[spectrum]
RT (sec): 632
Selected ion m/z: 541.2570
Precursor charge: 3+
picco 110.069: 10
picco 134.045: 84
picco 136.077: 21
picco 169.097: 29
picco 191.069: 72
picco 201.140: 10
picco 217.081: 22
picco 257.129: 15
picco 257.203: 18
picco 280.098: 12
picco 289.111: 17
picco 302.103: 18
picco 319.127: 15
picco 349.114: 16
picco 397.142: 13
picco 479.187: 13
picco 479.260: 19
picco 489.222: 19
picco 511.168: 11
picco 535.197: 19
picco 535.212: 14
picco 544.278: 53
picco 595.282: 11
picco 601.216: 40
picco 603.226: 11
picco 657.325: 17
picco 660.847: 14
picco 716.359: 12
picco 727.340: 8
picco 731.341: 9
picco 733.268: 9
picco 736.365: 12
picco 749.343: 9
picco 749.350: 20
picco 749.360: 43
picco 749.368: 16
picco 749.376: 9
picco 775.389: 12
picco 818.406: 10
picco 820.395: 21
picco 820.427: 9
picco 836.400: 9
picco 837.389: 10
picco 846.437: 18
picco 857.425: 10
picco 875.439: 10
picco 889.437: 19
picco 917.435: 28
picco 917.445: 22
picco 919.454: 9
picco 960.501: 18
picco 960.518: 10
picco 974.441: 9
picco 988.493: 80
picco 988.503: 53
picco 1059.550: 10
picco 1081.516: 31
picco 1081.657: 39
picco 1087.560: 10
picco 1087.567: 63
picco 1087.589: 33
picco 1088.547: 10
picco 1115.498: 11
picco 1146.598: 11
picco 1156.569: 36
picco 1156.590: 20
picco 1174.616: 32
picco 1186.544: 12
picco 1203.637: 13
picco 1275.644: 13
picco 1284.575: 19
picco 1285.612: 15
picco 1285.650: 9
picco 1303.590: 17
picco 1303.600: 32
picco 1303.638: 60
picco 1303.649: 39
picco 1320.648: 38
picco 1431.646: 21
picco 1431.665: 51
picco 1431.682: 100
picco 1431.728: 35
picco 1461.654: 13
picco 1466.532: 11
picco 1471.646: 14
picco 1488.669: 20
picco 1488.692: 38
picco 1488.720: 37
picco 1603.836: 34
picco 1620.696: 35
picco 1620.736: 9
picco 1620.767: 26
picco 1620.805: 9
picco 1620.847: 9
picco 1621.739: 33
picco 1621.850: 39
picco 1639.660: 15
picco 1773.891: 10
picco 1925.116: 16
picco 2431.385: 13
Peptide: GRDKYEPAAVSEQGD
Assignment confidence: 99%
Alternative assignments: -
Formula: C67H104N20O27 | Calculated mass: 1620.7380 Da | Precursor mass error: +6.9 ppm | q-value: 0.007 | Protein: Sodium/potassium-transporting ATPase subunit alpha-1 (ATP1A1, P05023) | Location: 6-20 | Protein's organism: Homo sapiens
Labelled peaks: 134.05: y1 | 136.08: Y immonium | 191.07: y2 | 302.10: y3-NH3 | 319.13: y3 | 535.20: y5 | 544.28: b10++ | 716.36: b13++ | 731.34: b6-H2O | 749.36: b6 | 917.45: b8 | 960.50: a9 | 988.49: b9 | 1087.56: b10 | 1146.60: a11 | 1156.57: b11-H2O | 1174.62: b11 | 1275.64: a12 | 1285.61: b12-H2O | 1303.64: b12 | 1431.68: b13 | 1488.72: b14

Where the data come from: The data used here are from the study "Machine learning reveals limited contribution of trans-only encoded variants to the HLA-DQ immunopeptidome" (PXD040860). In terms of species, the sample is from Homo sapiens. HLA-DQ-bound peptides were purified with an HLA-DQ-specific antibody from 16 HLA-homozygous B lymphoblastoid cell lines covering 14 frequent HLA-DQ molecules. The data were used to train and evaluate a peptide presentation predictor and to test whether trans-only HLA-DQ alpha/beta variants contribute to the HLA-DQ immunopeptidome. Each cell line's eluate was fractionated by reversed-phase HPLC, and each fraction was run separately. Sample details: run type: fraction series; strain: IHW09084; material: HLA-homozygous B lymphoblastoid cells; medium: RPMI with 15% fetal bovine serum and sodium pyruvate; extract: HLA-DQ-bound peptides (SPVL3 antibody affinity eluate); fraction: RP-HPLC fraction 16. Take into account that no protease digestion was applied to these peptides. Acquisition was done on TripleTOF 5600.